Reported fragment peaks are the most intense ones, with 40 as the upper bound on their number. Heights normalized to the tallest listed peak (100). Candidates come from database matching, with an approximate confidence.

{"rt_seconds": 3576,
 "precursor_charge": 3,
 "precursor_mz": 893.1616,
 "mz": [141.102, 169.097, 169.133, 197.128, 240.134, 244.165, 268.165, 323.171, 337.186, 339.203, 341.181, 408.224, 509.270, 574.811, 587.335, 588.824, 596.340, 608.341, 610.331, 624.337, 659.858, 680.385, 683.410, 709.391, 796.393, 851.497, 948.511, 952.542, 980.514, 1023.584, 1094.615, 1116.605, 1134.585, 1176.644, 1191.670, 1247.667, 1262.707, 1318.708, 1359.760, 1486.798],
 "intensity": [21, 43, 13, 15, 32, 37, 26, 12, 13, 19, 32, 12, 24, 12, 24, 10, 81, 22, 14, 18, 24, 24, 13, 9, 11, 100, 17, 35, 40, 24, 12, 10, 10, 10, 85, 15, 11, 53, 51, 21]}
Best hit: LAK[+114.0429]GPGGDVAPVAAPAPAATPAPTAAVPK
Probability correct: 0.90
Modifications: a diglycine remnant of ubiquitin on K3 | Formula: C120H197N33O36 | Precursor mass error: +1.1 ppm | Share of listed intensity explained: 89% | Cleavages seen: 12 of 28 | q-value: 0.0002 | Observed mass: 2676.463 Da
Matched peaks: 141.102 = internal AP-CO; 169.097 = internal AP; 169.133 = internal PV-CO; 197.128 = internal PV; 240.134 = internal AAP; 244.165 = y2; 268.165 = internal VAP; 337.186 = internal APAP; 339.203 = internal APVA; 341.181 = internal PAAT; 408.224 = internal PAPAA; 509.270 = internal PAPAAT; 587.335 = y13-H2O^2+; 588.824 = b12^2+; 596.340 = y13^2+; 624.337 = b13^2+; 659.858 = b14^2+; 680.385 = y15^2+; 683.410 = y7; 851.497 = y9; 952.542 = y10; 980.514 = b10; 1023.584 = y11; 1094.615 = y12; 1176.644 = b12; 1191.670 = y13; 1247.667 = b13; 1262.707 = y14; 1318.708 = b14; 1359.760 = y15; 1486.798 = b16

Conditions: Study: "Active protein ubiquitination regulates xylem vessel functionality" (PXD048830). Derived from Arabidopsis thaliana. Arabidopsis seedlings carrying inducible VND7-VP16-GR, vector control, and seiv6 or seiv9 suppressor mutants were treated with dexamethasone or DMSO for 6 h. Ubiquitinated peptides were enriched and profiled to see how VND7 induction changes ubiquitination and how seiv mutations disturb it. Sample conditions: material: seedling; treatment: dexamethasone (DEX); dose: 10 uM; time: 6 h; medium: Murashige and Skoog medium; extract: ubiquitin remnant (K-ε-GG) peptide immunoprecipitation. Proteins were subjected to digestion with trypsin. The measurements used Q Exactive Plus as the mass spectrometer and HCD for fragmentation.